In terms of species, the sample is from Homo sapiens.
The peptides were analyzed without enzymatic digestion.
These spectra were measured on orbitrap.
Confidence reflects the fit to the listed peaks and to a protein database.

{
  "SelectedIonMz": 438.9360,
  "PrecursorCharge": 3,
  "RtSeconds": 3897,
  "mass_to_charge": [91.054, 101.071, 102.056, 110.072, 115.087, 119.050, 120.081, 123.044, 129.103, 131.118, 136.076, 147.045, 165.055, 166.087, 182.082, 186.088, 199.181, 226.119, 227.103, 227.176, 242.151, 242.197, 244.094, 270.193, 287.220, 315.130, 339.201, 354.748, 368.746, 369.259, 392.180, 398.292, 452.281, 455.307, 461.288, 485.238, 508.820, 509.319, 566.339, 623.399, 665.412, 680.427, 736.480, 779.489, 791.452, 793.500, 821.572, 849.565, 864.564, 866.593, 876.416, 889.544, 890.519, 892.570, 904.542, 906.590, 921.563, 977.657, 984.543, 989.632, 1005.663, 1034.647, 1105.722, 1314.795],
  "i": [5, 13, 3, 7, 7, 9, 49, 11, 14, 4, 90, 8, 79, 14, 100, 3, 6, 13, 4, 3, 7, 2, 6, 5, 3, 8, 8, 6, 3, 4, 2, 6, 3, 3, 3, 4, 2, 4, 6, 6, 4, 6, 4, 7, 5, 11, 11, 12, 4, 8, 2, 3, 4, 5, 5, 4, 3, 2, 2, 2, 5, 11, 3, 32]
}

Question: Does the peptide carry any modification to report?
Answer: No reportable modification.

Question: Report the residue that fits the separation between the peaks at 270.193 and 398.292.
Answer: Delta = 128.099; match: lysine (K) (residue mass 128.095).

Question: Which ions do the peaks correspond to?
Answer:
| m/z | ion |
|---|---|
| 101.07 | immonium Q |
| 136.08 | immonium Y |
| 182.08 | y1+ |
| 242.20 | a2+ |
| 270.19 | b2+ |
| 339.20 | int PQL |
| 368.75 | b6++ |
| 398.29 | b3+ |
| 508.82 | b9-H2O++ |
| 509.32 | b9-NH3++ |
| 623.40 | b5+ |
| 736.48 | b6+ |
| 821.57 | a7+ |
| 849.57 | b7+ |
| 1034.65 | b9+ |
| 1314.80 | prec+ |

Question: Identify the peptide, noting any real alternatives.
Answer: RLKPQLLQGVY (0.98)

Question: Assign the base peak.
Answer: Ion: y1+. m/z: 182.082. Corresponds to the last residue (Y), charge 1+.

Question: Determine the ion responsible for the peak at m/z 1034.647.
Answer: You are looking at b9+ at m/z 1034.647, which corresponds to the first 9 residues (RLKPQLLQG), charge 1+.

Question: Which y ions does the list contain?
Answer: y1.